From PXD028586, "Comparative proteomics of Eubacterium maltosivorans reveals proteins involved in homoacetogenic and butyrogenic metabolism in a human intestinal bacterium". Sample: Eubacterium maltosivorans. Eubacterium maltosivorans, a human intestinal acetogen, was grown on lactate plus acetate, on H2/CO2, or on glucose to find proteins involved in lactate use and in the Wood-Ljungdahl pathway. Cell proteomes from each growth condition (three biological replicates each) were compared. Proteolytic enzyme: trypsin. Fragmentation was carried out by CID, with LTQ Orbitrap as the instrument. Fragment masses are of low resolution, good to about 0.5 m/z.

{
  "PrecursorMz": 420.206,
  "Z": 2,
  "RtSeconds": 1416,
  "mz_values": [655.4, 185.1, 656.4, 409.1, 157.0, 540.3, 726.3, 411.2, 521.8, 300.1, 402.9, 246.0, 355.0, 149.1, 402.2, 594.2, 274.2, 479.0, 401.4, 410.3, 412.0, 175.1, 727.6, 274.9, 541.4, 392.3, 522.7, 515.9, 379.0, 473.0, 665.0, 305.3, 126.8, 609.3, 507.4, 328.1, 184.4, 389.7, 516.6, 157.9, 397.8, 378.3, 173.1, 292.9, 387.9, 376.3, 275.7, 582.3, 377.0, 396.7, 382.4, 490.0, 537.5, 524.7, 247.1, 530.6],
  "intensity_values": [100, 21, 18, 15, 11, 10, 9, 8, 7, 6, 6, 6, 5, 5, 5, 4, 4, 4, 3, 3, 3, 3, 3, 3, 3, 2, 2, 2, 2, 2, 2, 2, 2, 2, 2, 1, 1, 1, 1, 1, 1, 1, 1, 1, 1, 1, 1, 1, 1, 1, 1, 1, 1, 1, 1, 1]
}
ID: LADMYAR 0.99
Modified residues: none | Calculated monoisotopic mass: 838.4007 Da | Matched intensity: 71% | Backbone bonds with an ion: 6 of 6 | Source protein: Acyl-CoA dehydrogenase (CPZ25_015210, A0A4P9CAK9) | Residues: 285-291 | Organism: Eubacterium maltosivorans | Precursor neutral mass: 838.397 Da
Fragment matches:
- a2 or y1-H2O, 157.0
- y1, 175.1
- b2, 185.1
- y2, 246.0
- b3, 300.1
- y3-NH3, 392.3
- y3, 409.1
- y3 13C, 410.3
- parent-H2O 2+, 411.2
- y4, 540.3
- y4 13C, 541.4
- b5, 594.2
- y5, 655.4
- y5 13C, 656.4
- y6, 726.3